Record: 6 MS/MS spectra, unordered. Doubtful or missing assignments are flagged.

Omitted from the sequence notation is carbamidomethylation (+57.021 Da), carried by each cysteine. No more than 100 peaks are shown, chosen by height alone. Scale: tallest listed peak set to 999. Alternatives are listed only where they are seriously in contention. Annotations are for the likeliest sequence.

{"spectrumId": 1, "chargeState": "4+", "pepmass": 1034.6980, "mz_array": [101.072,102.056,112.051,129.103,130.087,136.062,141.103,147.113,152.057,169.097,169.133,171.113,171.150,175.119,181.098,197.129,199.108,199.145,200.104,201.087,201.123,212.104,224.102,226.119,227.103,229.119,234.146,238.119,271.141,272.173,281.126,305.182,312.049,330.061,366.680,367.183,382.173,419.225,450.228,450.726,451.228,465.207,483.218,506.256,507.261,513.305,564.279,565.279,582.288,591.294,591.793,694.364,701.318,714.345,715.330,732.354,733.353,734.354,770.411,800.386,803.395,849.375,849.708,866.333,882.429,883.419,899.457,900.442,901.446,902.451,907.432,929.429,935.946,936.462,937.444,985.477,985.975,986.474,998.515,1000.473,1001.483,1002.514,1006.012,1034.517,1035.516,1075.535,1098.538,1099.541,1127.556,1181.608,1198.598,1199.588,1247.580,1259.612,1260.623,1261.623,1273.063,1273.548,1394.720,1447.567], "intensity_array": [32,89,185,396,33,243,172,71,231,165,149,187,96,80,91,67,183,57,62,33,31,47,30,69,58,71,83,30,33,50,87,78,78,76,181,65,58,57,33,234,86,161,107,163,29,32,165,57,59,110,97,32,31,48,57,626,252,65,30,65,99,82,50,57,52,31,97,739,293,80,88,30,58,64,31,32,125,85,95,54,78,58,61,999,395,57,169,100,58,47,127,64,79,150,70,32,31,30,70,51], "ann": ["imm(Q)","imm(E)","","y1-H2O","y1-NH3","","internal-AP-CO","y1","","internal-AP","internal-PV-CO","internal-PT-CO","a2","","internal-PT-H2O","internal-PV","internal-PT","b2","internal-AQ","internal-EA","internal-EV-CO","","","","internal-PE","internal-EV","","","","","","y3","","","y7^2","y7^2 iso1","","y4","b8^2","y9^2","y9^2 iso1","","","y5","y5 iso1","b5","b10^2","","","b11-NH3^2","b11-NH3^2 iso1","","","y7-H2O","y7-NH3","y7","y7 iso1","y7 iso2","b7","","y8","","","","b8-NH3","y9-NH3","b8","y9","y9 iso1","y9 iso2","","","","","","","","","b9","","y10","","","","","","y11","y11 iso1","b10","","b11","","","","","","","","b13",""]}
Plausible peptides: {"VVKDAQEEVEAPVPEDS(ph)HNADETAGSAT(ph)PTPAPESNGTK picked at isotope +1": "unlikely", "VVKDAQEEVEAPVPEDSHNADETAGS(ph)AT(ph)PTPAPESNGTK picked at isotope +1": "unlikely", "VVKDAQEEVEAPVPEDSHNADET(ph)AGSAT(ph)PTPAPESNGTK picked at isotope +1": "unlikely"}
Positional isomers that this scan does not fully resolve.
Organism: Neurospora crassa

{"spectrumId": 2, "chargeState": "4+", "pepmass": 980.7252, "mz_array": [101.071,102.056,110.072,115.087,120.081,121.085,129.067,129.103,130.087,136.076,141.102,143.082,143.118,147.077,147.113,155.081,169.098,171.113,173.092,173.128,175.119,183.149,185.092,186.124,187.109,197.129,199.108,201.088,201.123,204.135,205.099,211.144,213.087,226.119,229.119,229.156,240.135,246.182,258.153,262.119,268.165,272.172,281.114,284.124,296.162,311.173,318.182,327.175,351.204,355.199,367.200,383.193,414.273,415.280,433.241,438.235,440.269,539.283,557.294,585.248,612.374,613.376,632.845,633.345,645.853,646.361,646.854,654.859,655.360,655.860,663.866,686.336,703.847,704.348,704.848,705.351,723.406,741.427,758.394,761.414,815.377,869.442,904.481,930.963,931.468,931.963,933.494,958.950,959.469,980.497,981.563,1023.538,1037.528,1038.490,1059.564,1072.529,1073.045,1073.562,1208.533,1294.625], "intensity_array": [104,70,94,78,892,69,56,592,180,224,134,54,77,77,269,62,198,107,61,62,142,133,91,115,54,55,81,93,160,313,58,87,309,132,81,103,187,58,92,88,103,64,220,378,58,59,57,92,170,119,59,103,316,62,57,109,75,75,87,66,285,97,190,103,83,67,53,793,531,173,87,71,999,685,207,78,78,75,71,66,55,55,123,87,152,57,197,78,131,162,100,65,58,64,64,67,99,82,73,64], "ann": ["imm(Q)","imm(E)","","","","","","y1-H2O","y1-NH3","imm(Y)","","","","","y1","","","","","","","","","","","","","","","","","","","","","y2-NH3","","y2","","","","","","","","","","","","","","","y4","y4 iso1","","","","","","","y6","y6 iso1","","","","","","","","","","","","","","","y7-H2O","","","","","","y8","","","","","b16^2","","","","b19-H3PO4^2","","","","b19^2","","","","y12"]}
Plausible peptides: {"IKQEPT(ph)PERELGTIDEVAGVPDAVSDSTYEPTPAVK picked at isotope +1": "likely", "IKQEPTPERELGT(ph)IDEVAGVPDAVSDSTYEPTPAVK picked at isotope +1": "unlikely"}
Positional isomers that this scan does not fully resolve.
Organism: Neurospora crassa

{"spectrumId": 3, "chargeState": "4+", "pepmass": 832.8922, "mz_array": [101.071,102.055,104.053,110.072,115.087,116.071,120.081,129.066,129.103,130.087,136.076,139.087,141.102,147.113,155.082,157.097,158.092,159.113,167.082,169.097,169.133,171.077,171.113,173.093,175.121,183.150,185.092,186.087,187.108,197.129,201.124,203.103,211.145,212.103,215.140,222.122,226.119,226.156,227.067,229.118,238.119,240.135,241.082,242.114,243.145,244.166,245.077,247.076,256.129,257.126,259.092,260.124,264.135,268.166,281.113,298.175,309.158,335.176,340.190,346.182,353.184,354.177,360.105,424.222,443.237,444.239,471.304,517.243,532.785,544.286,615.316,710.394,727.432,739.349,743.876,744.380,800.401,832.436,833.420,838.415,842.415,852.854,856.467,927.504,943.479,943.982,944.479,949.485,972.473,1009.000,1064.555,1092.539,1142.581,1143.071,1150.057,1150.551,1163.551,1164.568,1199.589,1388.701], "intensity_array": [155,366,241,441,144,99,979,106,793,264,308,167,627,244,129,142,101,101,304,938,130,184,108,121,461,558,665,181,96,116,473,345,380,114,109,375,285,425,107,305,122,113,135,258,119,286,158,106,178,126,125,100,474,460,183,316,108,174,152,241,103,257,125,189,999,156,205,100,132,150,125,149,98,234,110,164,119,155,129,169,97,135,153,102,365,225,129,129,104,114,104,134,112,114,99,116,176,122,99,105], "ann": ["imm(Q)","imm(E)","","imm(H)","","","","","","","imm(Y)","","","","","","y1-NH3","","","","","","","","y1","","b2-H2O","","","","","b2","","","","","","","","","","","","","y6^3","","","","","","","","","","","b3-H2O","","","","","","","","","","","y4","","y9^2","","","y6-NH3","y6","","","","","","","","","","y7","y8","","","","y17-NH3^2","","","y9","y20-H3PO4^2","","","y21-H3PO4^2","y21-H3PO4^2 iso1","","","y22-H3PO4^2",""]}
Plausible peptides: {"TTIPAGQYVDAES(ph)QHQVGSVDHAEQQPAKR picked at isotope +1": "possible", "TTIPAGQYVDAESQHQVGS(ph)VDHAEQQPAKR picked at isotope +1": "unlikely"}
Positional isomers that this scan does not fully resolve.
Organism: Neurospora crassa

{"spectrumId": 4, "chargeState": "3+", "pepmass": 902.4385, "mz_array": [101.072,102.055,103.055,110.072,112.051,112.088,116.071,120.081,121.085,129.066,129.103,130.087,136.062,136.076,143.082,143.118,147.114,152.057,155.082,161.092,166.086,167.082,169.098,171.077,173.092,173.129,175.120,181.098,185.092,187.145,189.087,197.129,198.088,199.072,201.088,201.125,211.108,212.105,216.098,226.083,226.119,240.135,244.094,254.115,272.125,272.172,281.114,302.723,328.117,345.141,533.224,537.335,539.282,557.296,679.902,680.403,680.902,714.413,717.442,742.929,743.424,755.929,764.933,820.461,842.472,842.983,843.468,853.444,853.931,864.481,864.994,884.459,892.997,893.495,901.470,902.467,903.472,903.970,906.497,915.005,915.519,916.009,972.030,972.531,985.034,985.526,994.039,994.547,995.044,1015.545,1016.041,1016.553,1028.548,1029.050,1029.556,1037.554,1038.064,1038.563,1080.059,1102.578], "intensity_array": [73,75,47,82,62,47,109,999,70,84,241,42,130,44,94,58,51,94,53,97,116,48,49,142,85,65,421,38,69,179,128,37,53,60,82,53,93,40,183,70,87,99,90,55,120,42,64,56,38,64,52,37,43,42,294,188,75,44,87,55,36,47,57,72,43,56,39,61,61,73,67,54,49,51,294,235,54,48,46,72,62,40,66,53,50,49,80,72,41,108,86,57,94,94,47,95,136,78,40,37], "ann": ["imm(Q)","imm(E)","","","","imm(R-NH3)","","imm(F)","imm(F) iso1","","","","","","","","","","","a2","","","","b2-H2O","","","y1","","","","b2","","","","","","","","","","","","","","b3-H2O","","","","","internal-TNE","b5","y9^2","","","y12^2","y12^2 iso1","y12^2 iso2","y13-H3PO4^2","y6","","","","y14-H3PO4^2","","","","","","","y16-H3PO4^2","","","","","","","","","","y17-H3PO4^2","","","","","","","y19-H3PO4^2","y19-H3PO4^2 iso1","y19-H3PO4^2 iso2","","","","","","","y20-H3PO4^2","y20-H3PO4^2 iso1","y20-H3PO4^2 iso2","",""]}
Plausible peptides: {"STTNESGTTAQTS(ph)PSTSLRPGFLKR picked at isotope +1": "probable"}
Organism: Neurospora crassa

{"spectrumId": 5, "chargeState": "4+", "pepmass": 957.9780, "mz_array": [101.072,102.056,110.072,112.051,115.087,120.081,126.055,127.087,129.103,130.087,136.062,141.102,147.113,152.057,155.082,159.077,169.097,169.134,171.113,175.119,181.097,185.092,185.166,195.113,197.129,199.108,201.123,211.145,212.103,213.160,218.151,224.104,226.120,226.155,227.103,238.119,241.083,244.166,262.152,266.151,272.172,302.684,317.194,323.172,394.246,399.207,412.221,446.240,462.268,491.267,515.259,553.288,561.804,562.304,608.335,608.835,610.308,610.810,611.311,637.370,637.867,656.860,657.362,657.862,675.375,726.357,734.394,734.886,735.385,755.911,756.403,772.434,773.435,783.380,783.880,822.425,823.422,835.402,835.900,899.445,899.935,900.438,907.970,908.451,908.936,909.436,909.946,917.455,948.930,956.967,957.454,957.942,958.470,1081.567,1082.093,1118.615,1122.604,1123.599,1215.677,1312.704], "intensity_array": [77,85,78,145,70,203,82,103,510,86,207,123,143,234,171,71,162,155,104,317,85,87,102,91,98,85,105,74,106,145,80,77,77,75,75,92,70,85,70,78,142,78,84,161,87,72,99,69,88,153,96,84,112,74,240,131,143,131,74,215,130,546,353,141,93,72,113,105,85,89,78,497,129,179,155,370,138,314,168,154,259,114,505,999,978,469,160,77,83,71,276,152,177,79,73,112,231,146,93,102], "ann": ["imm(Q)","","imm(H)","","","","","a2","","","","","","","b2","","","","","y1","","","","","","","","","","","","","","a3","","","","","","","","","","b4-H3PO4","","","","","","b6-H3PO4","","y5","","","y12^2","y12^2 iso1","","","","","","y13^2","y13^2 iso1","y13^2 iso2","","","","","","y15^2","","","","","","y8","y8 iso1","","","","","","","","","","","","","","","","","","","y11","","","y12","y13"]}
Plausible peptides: {"GPVS(ph)PAPSIQQQSKTPPVVAST(ph)PTPPPAKPTAPSHGR picked at isotope +1": "unlikely", "GPVS(ph)PAPSIQQQSKT(ph)PPVVASTPTPPPAKPTAPSHGR picked at isotope +1": "unlikely", "GPVS(ph)PAPSIQQQSKTPPVVAS(ph)TPTPPPAKPTAPSHGR picked at isotope +1": "unlikely", "GPVS(ph)PAPSIQQQS(ph)KTPPVVASTPTPPPAKPTAPSHGR picked at isotope +1": "unlikely"}
Positional isomers that this scan does not fully resolve.

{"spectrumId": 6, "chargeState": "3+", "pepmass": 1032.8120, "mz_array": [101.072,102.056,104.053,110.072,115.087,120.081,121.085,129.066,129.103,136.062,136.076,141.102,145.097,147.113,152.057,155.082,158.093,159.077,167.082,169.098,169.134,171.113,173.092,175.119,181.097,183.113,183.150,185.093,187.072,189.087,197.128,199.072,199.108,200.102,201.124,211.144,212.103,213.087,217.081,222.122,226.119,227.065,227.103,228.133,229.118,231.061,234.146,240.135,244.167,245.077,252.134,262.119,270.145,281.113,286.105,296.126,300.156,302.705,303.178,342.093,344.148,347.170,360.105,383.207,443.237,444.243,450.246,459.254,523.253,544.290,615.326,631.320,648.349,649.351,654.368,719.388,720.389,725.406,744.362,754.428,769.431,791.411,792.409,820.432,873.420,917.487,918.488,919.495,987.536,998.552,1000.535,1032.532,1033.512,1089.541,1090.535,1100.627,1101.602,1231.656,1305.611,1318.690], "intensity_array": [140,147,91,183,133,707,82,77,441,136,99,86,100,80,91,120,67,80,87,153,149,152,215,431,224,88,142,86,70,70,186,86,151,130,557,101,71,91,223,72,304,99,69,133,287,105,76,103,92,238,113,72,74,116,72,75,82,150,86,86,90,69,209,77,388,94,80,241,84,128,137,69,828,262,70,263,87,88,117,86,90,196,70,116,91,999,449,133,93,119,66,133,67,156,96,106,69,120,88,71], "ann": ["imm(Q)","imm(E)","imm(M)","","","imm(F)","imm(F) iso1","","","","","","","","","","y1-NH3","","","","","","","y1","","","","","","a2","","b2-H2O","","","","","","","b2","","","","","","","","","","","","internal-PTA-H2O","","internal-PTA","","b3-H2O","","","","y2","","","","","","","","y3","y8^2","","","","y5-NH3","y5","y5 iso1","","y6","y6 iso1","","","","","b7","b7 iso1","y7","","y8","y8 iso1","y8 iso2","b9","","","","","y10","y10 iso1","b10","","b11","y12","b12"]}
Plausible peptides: {"TDSAFLRPVLMSSAS(ph)FSEGDPTAPTFQR picked at isotope +1": "possible", "TDSAFLRPVLMSS(ph)ASFSEGDPTAPTFQR picked at isotope +1": "unlikely", "TDSAFLRPVLMSSASFS(ph)EGDPTAPTFQR picked at isotope +1": "unlikely"}
Positional isomers that this scan does not fully resolve.
Organism: Neurospora crassa

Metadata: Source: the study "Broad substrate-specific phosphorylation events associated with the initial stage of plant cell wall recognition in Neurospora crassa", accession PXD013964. Biological source: Neurospora crassa. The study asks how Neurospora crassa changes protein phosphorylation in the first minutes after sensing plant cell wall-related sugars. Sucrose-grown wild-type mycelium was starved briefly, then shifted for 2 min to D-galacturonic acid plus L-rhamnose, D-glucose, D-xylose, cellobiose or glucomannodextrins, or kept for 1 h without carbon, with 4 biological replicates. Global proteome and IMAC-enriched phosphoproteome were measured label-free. Digested with trypsin. Instrument = Q Exactive.